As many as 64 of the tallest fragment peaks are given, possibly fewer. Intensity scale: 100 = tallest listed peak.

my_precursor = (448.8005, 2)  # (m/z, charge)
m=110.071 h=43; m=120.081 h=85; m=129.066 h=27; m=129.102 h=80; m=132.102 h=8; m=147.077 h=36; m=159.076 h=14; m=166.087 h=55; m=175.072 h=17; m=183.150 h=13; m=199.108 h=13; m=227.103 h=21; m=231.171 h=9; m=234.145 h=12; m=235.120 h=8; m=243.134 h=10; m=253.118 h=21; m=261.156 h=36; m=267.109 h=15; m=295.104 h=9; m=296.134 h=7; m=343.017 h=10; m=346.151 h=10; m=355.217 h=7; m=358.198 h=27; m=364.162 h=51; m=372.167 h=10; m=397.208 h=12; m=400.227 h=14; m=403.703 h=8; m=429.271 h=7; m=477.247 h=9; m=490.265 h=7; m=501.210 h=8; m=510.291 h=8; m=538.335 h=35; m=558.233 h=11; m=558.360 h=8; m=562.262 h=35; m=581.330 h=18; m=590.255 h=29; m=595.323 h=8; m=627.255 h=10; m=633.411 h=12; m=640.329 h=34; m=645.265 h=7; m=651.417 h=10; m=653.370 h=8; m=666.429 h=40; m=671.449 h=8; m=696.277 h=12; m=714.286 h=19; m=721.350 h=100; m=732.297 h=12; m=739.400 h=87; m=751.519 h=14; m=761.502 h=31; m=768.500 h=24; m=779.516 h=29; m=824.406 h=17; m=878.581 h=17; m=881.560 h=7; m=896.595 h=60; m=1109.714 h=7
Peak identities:
231.171  y2
261.156  b6-NH3++
538.335  b6
558.360  y6
666.429  b7
671.449  y7
751.519  a8
761.502  b8-H2O
768.500  y8
779.516  b8
896.595  parent
Proposed sequence: KPLAGAKIV
Confidence: 99%
Modifications: none
Monoisotopic mass: 895.5855 Da
Mass error: +1.1 ppm
Backbone bonds with an ion: 6 of 8
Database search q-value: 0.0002
Observed mass: 895.586 Da

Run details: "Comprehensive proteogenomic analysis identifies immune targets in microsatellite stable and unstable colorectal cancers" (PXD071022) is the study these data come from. The sample under study is from Homo sapiens. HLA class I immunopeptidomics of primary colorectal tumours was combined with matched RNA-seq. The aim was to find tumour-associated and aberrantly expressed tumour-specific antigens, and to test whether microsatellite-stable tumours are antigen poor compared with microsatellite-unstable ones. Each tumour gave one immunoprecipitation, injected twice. Experimental condition: material: primary tumor tissue (colon); clinical group: colorectal adenocarcinoma; extract: HLA class I peptides (W6/32 immunoprecipitation). No protease was used to prepare these peptides. Run on Orbitrap Ascend.